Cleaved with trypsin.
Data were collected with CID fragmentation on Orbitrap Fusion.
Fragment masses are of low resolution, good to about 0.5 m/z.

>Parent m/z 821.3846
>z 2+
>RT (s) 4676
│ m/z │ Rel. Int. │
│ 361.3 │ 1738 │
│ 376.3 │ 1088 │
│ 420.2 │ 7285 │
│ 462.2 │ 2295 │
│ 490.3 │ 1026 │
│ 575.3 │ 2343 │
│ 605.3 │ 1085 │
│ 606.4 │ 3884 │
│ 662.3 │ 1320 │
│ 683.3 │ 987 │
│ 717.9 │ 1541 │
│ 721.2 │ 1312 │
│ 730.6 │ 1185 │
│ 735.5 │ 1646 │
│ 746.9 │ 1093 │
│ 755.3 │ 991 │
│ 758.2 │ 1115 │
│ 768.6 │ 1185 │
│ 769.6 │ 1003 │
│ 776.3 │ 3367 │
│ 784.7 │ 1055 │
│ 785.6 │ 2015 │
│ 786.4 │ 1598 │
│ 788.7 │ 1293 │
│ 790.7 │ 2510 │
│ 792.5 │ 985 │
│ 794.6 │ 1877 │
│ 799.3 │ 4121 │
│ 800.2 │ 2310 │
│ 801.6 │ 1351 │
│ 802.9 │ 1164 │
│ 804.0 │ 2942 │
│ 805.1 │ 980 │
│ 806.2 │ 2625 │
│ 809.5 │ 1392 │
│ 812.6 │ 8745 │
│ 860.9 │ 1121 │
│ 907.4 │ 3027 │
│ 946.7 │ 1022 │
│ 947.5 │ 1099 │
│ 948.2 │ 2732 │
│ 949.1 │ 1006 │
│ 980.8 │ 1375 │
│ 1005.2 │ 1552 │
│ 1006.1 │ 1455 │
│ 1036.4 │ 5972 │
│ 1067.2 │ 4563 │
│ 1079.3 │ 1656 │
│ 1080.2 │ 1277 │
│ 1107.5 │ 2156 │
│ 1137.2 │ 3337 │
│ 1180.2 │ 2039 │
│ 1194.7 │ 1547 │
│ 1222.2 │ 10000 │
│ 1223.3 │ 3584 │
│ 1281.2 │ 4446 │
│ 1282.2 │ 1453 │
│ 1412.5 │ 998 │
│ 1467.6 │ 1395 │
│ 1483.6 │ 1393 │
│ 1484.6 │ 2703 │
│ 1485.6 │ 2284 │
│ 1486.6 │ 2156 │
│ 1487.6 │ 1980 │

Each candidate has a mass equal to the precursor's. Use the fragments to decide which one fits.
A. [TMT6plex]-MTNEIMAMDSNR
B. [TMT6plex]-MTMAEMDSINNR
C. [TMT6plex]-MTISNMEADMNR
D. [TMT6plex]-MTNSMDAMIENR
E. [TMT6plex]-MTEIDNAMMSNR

Select C ([TMT6plex]-MTISNMEADMNR). Matching the b and y ions to the spectrum gives 7 for A, 6 for B, 18 for C, 9 for D and 6 for E.

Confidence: 0.99
Assignments:
- 812.6: prec-H2O²⁺
- 420.2: y3
- 1036.4: b7
- 1067.2: y9
- 606.4: y5
- 776.3: b5
- 907.4: b6
- 575.3: b3
- 462.2: b2
- 1107.5: b8
- 361.3: b1
- 1467.6: b11
- 662.3: b4